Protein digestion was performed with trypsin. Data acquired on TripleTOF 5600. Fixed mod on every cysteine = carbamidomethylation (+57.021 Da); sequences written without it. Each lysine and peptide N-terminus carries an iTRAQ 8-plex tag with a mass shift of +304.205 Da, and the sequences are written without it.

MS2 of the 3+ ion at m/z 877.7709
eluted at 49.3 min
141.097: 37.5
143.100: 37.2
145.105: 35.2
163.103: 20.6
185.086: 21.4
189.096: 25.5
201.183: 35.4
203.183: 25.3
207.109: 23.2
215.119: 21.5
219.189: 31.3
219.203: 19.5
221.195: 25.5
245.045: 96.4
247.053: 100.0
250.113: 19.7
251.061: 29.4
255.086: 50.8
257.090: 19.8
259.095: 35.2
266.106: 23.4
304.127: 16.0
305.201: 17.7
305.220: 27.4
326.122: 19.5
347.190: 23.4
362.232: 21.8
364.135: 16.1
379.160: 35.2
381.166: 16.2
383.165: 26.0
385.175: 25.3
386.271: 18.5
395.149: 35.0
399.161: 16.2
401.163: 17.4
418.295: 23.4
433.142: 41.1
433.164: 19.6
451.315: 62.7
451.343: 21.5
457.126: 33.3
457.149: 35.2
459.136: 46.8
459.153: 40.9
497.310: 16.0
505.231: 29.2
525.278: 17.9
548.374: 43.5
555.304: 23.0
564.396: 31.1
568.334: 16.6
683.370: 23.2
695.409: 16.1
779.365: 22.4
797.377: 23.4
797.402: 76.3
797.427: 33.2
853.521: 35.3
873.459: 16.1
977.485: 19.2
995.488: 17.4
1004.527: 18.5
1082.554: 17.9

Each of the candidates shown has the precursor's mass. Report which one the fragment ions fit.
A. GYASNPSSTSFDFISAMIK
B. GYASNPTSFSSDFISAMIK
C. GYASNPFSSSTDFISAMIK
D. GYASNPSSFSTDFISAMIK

B, which is GYASNPTSFSSDFISAMIK. Ion types: b and y; matched: 7 for A, 9 for B, 7 for C and 7 for D.

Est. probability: 0.99
Ions assigned: 362.232 -> b1, 451.315 -> y1, 497.310 -> a2, 525.278 -> b2, 564.396 -> y2, 568.334 -> a3, 683.370 -> b4, 779.365 -> b5-18, 797.402 -> b5, 853.521 -> y5, 977.485 -> b7-18, 995.488 -> b7, 1082.554 -> b8